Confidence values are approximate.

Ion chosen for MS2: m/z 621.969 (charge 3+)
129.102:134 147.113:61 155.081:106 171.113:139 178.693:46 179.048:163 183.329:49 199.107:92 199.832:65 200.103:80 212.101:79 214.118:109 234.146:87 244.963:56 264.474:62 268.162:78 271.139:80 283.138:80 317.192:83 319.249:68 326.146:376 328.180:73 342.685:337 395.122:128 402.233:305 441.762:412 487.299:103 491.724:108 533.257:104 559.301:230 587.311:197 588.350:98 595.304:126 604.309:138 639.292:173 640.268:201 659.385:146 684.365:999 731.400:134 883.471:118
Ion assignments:
y1 +K 147.113
y2 +S 234.146
y4 +PA 402.233
y7 +GGA 587.311
y8 +P 684.365
y8 2+ 342.685
y14 2+ 604.309
b2 +QA 200.103
b3 +A 271.139
y1-H2O 129.102
y14-H2O 2+ 595.304
b7-H2O 639.292
b7-NH3 640.268
int. PG 155.081
int. PT-CO 171.113
int. PT 199.107
int. NP 212.101
int. QPG 283.138
int. PGGN 326.146
Candidate: QAASGNQPGGNPTPGGAPASK (prob. 90%)
Calculated mass: 1862.8871 Da
Share of listed intensity explained: 61%
Backbone bonds with an ion: 8 of 20
Precursor neutral mass: 1862.885 Da
Residues the ladder does not order: Q1-A2, S4-Q7, P8-T13, G15-A17, P18-A19

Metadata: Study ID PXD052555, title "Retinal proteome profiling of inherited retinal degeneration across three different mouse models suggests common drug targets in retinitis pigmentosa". This one is from Mus musculus. Conditions of this sample: material: retina; genotype: wild type; health: healthy; time: postnatal day 38; setting: dark rearing to postnatal day 28, then cyclic light rearing for 9 days; sex: male. Protein digestion was performed with trypsin. Instrument = Q Exactive; fragmentation = HCD.